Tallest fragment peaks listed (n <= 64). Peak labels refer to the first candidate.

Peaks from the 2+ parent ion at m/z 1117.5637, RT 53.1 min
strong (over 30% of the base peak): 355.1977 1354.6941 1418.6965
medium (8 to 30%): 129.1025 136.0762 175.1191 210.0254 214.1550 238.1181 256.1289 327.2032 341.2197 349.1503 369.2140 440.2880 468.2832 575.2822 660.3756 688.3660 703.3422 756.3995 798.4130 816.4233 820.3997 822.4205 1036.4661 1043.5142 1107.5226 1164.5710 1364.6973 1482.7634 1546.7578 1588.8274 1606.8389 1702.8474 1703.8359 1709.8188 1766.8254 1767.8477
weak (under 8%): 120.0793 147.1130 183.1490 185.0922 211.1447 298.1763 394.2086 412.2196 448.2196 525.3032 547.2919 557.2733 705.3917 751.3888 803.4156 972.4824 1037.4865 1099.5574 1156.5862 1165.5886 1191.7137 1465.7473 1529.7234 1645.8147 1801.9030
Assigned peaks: 175.1191: y1 +R, 820.3997: y7, 1036.4661: y9 +TD, 1418.6965: y13, 1546.7578: y14 +Q, 1709.8188: y15 +Y, 1766.8254: y16 +G, 211.1447: b2 +IP, 298.1763: b3 +S, 369.2140: b4 +A, 468.2832: b5 +V, 525.3032: b6 +G, 688.3660: b7 +Y, 816.4233: b8 +Q, 756.3995: y7-64, 972.4824: y9-64, 1043.5142: y10-64, 1354.6941: y13-64, 1482.7634: y14-64, 1529.7234: y14-17, 1645.8147: y15-64, 1702.8474: y16-64, 1801.9030: y17-64, 798.4130: b8-18, 183.1490: a2, 341.2197: a4, 440.2880: a5, 660.3756: a7, 238.1181: internal PSA-18, 256.1289: internal PSA, 349.1503: internal GYQ, 355.1977: internal PSAV, 412.2196: internal PSAVG, 448.2196: internal VGYQ, 575.2822: internal PSAVGY, 136.0762: imm Y
Candidate: IPSAVGYQPTLATDM[+15.9949]GALQER [99%]
Mods: oxidation on M15; Formula: C96H156N26O33S; Calculated mass: 2233.1049 Da; Matched intensity: 67%; Backbone bonds with an ion: 10 of 20; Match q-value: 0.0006

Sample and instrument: The proteins underwent trypsin digestion. Instrument: Q Exactive.